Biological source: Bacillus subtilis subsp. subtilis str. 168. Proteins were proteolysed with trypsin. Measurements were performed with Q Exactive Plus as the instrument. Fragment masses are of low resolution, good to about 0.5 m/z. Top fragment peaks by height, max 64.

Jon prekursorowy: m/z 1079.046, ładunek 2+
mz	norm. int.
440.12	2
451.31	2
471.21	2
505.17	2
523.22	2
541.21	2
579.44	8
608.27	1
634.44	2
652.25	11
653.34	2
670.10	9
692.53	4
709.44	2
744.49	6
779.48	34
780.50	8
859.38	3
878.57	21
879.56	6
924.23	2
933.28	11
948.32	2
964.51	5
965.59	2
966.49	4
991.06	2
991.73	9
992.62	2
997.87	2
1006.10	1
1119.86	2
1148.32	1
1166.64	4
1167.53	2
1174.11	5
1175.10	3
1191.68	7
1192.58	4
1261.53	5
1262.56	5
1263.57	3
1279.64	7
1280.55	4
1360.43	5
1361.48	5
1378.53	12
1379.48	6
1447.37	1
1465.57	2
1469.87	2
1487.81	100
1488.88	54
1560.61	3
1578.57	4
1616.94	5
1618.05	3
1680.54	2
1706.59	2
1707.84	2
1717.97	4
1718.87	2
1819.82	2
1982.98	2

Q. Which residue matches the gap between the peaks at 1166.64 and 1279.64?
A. The gap amounts to 113.00; the matching residue is leucine or isoleucine (L/I) at residue mass 113.08.

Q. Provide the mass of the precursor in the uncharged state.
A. 2156.077 Da, the result of (m/z minus 1.00728) times 2.

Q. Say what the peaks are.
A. 451.31 y3, 523.22 b4-H2O, 579.44 y4, 652.25 b5-H2O, 653.34 b5-H2O 13C, 670.10 b5, 692.53 y5, 744.49 y13^2+, 779.48 y6, 780.50 y6 13C, 878.57 y7, 879.56 y7 13C, 933.28 y16^2+, 966.49 b8, 991.73 y8, 992.62 y8 13C, 1166.64 b10, 1167.53 b10 13C, 1191.68 y10, 1192.58 y10 13C, 1261.53 b11-H2O, 1279.64 b11, 1280.55 b11 13C, 1378.53 b12, 1379.48 b12 13C, 1465.57 b13, 1469.87 y13-H2O, 1487.81 y13, 1488.88 y13 13C, 1560.61 b14-H2O, 1616.94 y14, 1618.05 y14 13C, 1717.97 y15, 1718.87 y15 13C, 1982.98 b17

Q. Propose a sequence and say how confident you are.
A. YEFTEPQAEAIVSLQLYR
Probability: 99%
Other candidates: -